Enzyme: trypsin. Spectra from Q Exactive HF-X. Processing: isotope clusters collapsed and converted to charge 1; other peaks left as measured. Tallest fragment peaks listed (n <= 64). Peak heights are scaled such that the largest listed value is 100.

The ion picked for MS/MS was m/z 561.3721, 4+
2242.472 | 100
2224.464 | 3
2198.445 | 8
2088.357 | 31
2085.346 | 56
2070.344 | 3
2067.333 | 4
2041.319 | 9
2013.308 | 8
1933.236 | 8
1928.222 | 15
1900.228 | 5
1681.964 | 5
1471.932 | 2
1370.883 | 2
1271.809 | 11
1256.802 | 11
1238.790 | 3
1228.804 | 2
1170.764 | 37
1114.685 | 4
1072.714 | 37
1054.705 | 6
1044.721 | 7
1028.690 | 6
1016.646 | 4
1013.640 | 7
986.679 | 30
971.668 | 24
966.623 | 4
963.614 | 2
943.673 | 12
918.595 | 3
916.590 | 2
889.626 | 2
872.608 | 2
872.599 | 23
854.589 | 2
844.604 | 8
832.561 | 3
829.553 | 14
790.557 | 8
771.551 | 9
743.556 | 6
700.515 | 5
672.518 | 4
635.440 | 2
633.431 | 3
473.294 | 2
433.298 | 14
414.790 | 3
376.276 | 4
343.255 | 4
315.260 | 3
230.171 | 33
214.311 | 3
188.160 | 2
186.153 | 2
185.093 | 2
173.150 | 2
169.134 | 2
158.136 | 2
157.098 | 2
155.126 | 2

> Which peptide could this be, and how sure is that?
(tmt)-LK(tmt)ATVTPSPVK(tmt)GK(tmt)
Estimated confidence: 99%
Could also be: -

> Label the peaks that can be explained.
| m/z | ion |
|---|---|
| 2242.472 | p |
| 1072.714 | b6 |
| 1170.764 | y7 |
| 230.171 | cleaved tag |
| 986.679 | y5 |
| 971.668 | b5 |
| 872.599 | b4 |
| 433.298 | y2 |
| 943.673 | a5 |
| 1256.802 | b8 |
| 1271.809 | y8 |
| 771.551 | b3 |
| 790.557 | y3 |
| 844.604 | a4 |
| 1044.721 | a6 |
| 1054.705 | b6-H2O |
| 743.556 | a3 |
| 700.515 | b2 |
| 1900.228 | y12 |
| 376.276 | y1 |
| 672.518 | a2 |
| 343.255 | b1 |
| 1238.790 | b8-H2O |
| 315.260 | a1 |
| 1471.932 | y10 |
| 1370.883 | y9 |
| 1228.804 | a8 |
| 889.626 | y4 |
| 854.589 | b4-H2O |

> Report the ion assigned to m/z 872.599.
m/z 872.599 is labelled b4, which refers to the first 4 residues (LKAT), charge 1+.

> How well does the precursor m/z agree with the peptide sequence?
With a calculated m/z of 561.3722, the error comes to -0.1 ppm.

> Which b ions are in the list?
b1, b2, b3, b4, b5, b6 and b8.